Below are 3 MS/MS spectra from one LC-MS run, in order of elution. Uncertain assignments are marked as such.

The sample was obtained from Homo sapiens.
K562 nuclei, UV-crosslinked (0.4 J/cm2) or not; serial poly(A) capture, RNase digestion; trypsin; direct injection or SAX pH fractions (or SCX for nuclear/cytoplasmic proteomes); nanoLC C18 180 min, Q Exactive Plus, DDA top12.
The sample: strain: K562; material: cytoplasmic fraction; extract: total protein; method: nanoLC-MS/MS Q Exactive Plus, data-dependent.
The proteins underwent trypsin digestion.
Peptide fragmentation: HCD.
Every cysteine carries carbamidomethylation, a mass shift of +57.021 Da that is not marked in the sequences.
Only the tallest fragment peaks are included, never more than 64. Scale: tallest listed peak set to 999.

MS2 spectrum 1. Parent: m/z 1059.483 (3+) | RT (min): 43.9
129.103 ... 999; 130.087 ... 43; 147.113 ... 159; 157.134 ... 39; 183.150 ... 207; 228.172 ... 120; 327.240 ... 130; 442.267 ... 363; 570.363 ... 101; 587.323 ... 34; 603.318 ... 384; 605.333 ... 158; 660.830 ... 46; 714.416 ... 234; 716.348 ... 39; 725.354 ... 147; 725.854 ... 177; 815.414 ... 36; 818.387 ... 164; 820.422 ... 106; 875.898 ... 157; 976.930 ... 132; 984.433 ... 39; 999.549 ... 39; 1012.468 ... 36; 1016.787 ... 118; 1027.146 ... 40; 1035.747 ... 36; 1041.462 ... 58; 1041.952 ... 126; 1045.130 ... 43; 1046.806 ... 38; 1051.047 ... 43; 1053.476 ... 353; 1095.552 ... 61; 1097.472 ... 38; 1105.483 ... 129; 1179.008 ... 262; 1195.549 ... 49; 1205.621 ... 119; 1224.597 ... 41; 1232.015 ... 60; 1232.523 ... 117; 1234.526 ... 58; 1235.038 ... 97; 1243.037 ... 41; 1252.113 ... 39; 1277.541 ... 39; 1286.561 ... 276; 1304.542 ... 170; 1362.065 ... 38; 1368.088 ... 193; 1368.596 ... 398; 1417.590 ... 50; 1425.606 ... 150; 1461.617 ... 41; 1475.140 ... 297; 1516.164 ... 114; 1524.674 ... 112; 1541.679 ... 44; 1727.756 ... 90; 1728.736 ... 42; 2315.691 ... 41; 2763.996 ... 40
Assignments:
* 147.11 = y(1)
* 570.36 = y(5)
* 714.42 = y(7)
* 1205.62 = y(11)
* 603.32 = y(11)^2+
* 660.83 = y(12)^2+
* 725.35 = y(13)^2+
* 818.39 = y(15)^2+
* 875.90 = y(16)^2+
* 976.93 = y(18)^2+
* 1041.46 = y(19)^2+
* 1105.48 = y(20)^2+
* 1179.01 = y(21)^2+
* 1243.04 = y(22)^2+
* 1286.56 = y(23)^2+
* 1368.09 = y(24)^2+
* 1425.61 = y(25)^2+
* 1475.14 = y(26)^2+
* 1524.67 = y(27)^2+
* 1016.79 = y(27)^3+
* 228.17 = b(2)
* 327.24 = b(3)
* 442.27 = b(4)
* 605.33 = b(5)
* 820.42 = b(7)
* 1095.55 = b(9)
* 1224.60 = b(10)
* 1541.68 = b(13)
* 1727.76 = b(15)
* 1232.02 = b(21)^2+
* 129.10 = y(1)-18
* 130.09 = y(1)-17
* 716.35 = y(13)-18^2+
* 1234.53 = y(22)-17^2+
* 1277.54 = y(23)-18^2+
* 1516.16 = y(27)-17^2+
* 587.32 = b(5)-18
* 1053.48 = precursor-18^3+
* 725.85 = y(13)^2+ 13C
* 1232.52 = b(21)^2+ 13C
* 1235.04 = y(22)-17^2+ 13C
* 1368.60 = y(24)^2+ 13C
Call: KVVDYSQFQESDDADEDYGRDSGPPTKK (0.99)
Molecular formula: C135H202N36O53
Calculated monoisotopic mass: 3175.4218 Da
Observed mass: 3175.427 Da

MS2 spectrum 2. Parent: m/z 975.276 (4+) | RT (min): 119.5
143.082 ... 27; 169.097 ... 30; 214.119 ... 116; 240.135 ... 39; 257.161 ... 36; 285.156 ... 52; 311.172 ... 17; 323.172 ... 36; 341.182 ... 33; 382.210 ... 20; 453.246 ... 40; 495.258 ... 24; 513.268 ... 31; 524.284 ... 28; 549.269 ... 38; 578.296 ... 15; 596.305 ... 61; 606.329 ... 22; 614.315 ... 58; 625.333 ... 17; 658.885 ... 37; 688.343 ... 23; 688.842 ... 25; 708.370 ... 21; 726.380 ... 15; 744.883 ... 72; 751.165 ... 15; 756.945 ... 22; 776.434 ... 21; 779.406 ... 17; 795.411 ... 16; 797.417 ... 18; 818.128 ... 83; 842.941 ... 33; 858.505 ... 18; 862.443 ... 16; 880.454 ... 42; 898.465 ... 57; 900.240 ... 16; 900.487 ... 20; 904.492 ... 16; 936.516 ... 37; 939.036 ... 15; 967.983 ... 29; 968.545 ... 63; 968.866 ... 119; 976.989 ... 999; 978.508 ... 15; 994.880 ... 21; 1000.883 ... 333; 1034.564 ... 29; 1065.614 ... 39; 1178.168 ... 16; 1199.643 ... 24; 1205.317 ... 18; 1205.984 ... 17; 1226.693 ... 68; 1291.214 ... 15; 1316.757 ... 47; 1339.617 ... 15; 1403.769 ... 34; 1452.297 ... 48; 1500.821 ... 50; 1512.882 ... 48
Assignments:
* 858.51 = y(8)
* 1316.76 = y(12)
* 658.89 = y(12)^2+
* 1512.88 = y(14)
* 756.95 = y(14)^2+
* 939.04 = y(17)^2+
* 1065.61 = y(20)^2+
* 1178.17 = y(22)^2+
* 1226.69 = y(23)^2+
* 818.13 = y(23)^3+
* 1403.77 = y(27)^2+
* 1452.30 = y(28)^2+
* 1500.82 = y(29)^2+
* 1000.88 = y(29)^3+
* 1034.56 = y(30)^3+
* 1205.32 = y(36)^3+
* 143.08 = b(2)
* 214.12 = b(3)
* 285.16 = b(4)
* 382.21 = b(5)
* 453.25 = b(6)
* 524.28 = b(7)
* 625.33 = b(8)
* 726.38 = b(9)
* 797.42 = b(10)
* 898.47 = b(11)
* 708.37 = b(9)-18
* 779.41 = b(10)-18
* 880.45 = b(11)-18
* 257.16 = a(4)
* 169.10 = int. AP
* 240.14 = int. AAP
* 311.17 = int. AAAP
* 323.17 = int. PPQ
* 341.18 = int. PAAT
* 513.27 = int. PAATTA
* 549.27 = int. PPPEGA
Call: AAAAPAATTATPPPEGAPPQPGVHNLPVPTLFGTVKQTPK (0.90)
Molecular formula: C177H281N47O52
Calculated monoisotopic mass: 3897.0789 Da
Observed mass: 3897.075 Da

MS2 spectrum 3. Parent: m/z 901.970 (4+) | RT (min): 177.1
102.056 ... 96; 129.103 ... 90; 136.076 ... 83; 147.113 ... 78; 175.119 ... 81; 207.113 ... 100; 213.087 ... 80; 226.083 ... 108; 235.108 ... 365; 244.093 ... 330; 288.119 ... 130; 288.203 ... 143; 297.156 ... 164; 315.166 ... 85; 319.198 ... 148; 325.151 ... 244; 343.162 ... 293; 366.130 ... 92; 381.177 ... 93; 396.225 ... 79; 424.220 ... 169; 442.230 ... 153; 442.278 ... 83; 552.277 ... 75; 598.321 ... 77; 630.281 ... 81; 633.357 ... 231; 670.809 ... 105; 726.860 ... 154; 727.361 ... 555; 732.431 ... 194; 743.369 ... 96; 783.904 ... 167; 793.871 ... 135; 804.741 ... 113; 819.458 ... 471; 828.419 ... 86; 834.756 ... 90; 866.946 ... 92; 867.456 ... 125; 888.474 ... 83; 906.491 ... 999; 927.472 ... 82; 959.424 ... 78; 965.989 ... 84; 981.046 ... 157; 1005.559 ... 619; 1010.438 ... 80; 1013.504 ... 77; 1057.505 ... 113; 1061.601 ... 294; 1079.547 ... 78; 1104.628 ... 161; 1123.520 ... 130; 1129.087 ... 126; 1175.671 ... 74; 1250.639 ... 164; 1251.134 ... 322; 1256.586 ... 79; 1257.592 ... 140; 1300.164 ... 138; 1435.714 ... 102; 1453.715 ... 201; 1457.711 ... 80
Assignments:
* 147.11 = y(1)
* 319.20 = y(3)
* 633.36 = y(6)
* 732.43 = y(7)
* 819.46 = y(8)
* 906.49 = y(9)
* 1005.56 = y(10)
* 1104.63 = y(11)
* 1175.67 = y(12)
* 244.09 = b(2)
* 343.16 = b(3)
* 442.23 = b(4)
* 1251.13 = b(24)^2+
* 129.10 = y(1)-18
* 888.47 = y(9)-18
* 226.08 = b(2)-18
* 325.15 = b(3)-18
* 424.22 = b(4)-18
* 552.28 = b(5)-18
* 1013.50 = b(19)-18^2+
* 102.06 = a(1)
* 315.17 = a(3)
* 288.12 = int. SEA
Call: ENVVQSVTSVAEKTKEQAN[+0.9840]AVSEAVVSSVNTVATK (0.45) or ENVVQSVTSVAEKTKEQ[+0.9840]ANAVSEAVVSSVNTVATK (0.25) or ENVVQSVTSVAEKTKEQANAVSEAVVSSVNTVATK picked at isotope +1 (0.20)
Observed mass: 3603.851 Da